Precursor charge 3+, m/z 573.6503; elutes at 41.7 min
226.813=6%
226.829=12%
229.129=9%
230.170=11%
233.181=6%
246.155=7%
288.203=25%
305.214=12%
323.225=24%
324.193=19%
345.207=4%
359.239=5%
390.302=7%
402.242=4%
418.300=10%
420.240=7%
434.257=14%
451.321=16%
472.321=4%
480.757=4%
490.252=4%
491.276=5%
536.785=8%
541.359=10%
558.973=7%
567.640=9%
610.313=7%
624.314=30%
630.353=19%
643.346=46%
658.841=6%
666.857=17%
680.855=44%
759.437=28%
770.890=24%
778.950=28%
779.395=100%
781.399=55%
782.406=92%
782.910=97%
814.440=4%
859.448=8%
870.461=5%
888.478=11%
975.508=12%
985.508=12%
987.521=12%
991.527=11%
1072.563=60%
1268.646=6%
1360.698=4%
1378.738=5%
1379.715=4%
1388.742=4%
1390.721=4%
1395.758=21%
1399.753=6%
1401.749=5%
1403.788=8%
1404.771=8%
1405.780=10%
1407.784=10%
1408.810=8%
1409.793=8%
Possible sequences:
1. [TMTpro]-EGRPSEGETLIAR, 0.99
Modifications: a TMTpro tag on the N-terminus; Formula: C66[13C]7H124N20[15N]2O25; Calculated mass: 1717.9284 Da; Matched intensity: 34%; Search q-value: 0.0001; Neutral mass: 1717.929 Da; Residues the ladder does not order: G7-T9, A12-R13
Peak assignments:
229.129 y2-NH3+
246.155 y2+
305.214 cleaved tag
324.193 b3++
359.239 y3+
434.257 b1+
472.321 y4+
480.757 b6++
491.276 b2+
536.785 y10++
567.640 precursor-H2O+++
624.314 b9++
630.353 b3-NH3+
643.346 y12++
680.855 b10++
759.437 y7+
814.440 b5-NH3+
870.461 y8-H2O+
888.478 y8+
975.508 y9+
1072.563 y10+
1268.646 y12-NH3+
1360.698 b10+

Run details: Proteins were proteolysed with trypsin. Instrument | Orbitrap Fusion Lumos.